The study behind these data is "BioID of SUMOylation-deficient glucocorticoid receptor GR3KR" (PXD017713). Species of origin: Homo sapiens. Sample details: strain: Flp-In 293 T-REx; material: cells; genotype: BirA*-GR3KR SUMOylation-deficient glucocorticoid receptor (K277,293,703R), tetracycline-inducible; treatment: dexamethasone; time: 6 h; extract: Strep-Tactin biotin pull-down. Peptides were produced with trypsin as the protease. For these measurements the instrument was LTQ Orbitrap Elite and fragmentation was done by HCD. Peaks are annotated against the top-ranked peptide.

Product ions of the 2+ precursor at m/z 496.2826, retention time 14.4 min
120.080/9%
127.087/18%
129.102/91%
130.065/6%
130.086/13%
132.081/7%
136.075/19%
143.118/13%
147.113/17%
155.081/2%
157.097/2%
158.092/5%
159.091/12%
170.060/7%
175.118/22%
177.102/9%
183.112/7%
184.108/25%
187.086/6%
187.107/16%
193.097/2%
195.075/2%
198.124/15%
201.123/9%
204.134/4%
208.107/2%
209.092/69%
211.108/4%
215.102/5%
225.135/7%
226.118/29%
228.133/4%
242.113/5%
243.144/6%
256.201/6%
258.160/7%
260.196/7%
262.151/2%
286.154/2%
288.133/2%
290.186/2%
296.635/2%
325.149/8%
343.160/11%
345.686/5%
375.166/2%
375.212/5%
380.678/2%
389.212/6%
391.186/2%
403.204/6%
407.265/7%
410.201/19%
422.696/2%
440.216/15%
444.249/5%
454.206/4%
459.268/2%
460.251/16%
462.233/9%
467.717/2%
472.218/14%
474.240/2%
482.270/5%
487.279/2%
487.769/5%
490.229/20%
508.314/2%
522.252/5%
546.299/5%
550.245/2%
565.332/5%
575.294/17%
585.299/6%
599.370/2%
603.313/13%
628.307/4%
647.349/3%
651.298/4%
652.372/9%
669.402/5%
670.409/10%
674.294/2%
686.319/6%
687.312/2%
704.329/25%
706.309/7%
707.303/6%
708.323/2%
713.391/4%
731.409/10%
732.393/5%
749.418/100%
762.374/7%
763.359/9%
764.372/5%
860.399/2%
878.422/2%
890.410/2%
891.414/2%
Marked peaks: y1 +K 147.113; y2 +I 260.196; y3 +F 407.265; y4 +T 508.314; y5 +G 565.332; y6 +S 652.372; y7 +P 749.418; y7^2 375.212; b2 +NK 243.144; b6 585.299; y1-H2O 129.102; y1-NH3 130.086; y7-H2O 731.409; y7-NH3 732.393; b2-H2O 225.135; b2-NH3 226.118; b4-NH3 410.201; prec-H2O^2 487.279; prec-NH3^2 487.769; internal PSG 242.113; internal PSGT 343.160; internal PSGTF 490.229; internal PSGTFI 603.313; immonium F 120.080
Possible peptides: {"NKPSGTFIK": 0.99}
Mods: none
Formula: C45H74N12O13
Calculated mass: 990.5498 Da
Precursor error: +0.8 ppm
Bond coverage: 7 of 8
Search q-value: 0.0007
Taxon: Homo sapiens
Measured neutral mass: 990.551 Da
Stretches of unproven order: N1-K2